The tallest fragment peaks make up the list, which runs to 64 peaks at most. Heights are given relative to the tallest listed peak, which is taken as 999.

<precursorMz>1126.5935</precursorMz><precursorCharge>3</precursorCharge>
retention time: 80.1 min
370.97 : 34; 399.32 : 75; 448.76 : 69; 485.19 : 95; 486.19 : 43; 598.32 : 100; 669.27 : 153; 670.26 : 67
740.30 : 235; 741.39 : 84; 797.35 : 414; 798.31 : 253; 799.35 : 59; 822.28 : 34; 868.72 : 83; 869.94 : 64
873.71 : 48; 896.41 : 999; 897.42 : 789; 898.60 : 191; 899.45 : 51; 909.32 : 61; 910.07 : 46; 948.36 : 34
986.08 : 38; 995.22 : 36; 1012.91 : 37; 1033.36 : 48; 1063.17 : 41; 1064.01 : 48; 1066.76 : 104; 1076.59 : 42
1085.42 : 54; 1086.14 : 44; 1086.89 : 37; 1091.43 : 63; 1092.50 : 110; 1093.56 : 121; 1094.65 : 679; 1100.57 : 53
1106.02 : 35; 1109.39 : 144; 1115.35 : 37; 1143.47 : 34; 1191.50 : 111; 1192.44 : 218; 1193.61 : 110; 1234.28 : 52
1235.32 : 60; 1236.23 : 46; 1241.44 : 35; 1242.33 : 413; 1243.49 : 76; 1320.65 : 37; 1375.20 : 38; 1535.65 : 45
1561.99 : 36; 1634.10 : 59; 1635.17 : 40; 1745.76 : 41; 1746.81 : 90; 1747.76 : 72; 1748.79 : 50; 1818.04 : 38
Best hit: [+229.1629]-AIAIAAGVPVVPGTDAPITSLHEAHEFSNTY, 0.90
Formula: C150[13C]4H238N37[15N]O47
Calculated mass: 3376.7506 Da
Mass error: +2.4 ppm
Matched intensity: 40%
Cleavages seen: 12 of 30
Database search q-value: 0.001
Protein match: Pyruvate carboxylase, mitochondrial (PC, P11498)
Precursor neutral mass: 3376.759 Da
Peptide ends: one end was not made by the enzyme
Order not fixed by the main ion series: A1-A3, P9-V10, P12-D15, P17-I18, T19-L21, H22-Y31
Fragment matches: 485.19 is b3 | 598.32 is b4 | 669.27 is b5 | 670.26 is b5 iso1 | 740.30 is b6 | 741.39 is b6 iso1 | 797.35 is b7 | 798.31 is b7 iso1 | 896.41 is b8 | 909.32 is y16 2+ | 1092.50 is b10 | 1093.56 is y20 2+ | 1143.47 is y21 2+ | 1191.50 is b11 | 1234.28 is y10 | 1241.44 is y23 2+ | 1535.65 is y13 | 1745.76 is y15

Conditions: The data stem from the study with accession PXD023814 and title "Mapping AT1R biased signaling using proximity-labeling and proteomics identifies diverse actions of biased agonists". The analysed material came from Homo sapiens. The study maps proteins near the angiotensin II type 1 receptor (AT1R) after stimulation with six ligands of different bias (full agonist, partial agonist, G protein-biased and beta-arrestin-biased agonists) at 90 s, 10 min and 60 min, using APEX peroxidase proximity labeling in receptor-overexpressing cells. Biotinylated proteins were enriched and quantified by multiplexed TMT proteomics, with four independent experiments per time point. Sample details: material: cells (streptavidin-enriched proximity-labeled proteins); genotype: doxycycline-inducible AT1R-APEX overexpression; extract: biotin-streptavidin enrichment; method: TMT multiplexed labeling, Orbitrap. The protein sample was treated with trypsin for digestion. Ion dissociation was performed by CID. Fragment tolerance: 0.5 m/z.